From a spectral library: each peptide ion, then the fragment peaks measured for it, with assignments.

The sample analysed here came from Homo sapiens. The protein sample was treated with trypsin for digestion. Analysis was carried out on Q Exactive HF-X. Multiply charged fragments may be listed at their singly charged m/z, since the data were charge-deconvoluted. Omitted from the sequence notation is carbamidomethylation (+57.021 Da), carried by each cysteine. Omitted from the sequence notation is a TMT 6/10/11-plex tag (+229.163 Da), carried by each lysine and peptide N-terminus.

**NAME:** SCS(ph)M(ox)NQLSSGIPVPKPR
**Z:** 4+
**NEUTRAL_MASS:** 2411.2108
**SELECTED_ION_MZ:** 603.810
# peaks
101.071   4.11 (Q immonium)
102.055   3.41
120.081   3.11
137.047   3.10
143.118   4.36
158.136   4.56
159.133   4.30
169.134   8.89 (internal PV-CO)
175.119   8.09 (y1)
176.160   6.09
188.160   5.05
197.128   5.39 (internal PV)
214.082   10.99 (internal SSG-H2O)
230.170   39.21 (intact tag)
232.093   8.94 (internal SSG)
272.172   3.09 (y2)
288.203   32.62
317.182   5.88
317.202   7.96 (b1)
359.213   3.31
376.276   16.08
386.260   5.86
403.250   5.73
455.318   5.49 (internal PK)
510.288   16.94
546.255   5.23 (b3-H3PO4)
586.084   7.04
607.303   3.45
652.324   15.32
671.302   5.20
693.289   6.23 (b4-H3PO4)
709.455   6.32 (y4-NH3)
716.324   24.10
726.483   30.76 (y4)
733.350   5.85
735.424   3.05
743.333   4.04
763.357   13.24
776.498   3.96
786.420   5.49
807.333   5.11 (b5-H3PO4)
824.359   3.45
825.550   4.24 (y5)
827.355   7.42
831.419   6.81
844.381   4.05
871.393   5.80
895.418   4.59
905.577   3.26 (y6-NH3)
922.604   100.00 (y6)
935.391   7.22 (b6-H3PO4)
1023.623   6.31
1033.368   4.33 (b6)
1035.688   3.04 (y7)
1092.709   7.84 (y8)
1109.645   3.97
1179.741   14.58 (y9)
1206.670   9.44
1266.774   45.63 (y10)
1379.858   14.56 (y11)
1521.840   18.82
1650.900   9.77
1809.034   20.18
1981.711   3.41
Conf.: 0.95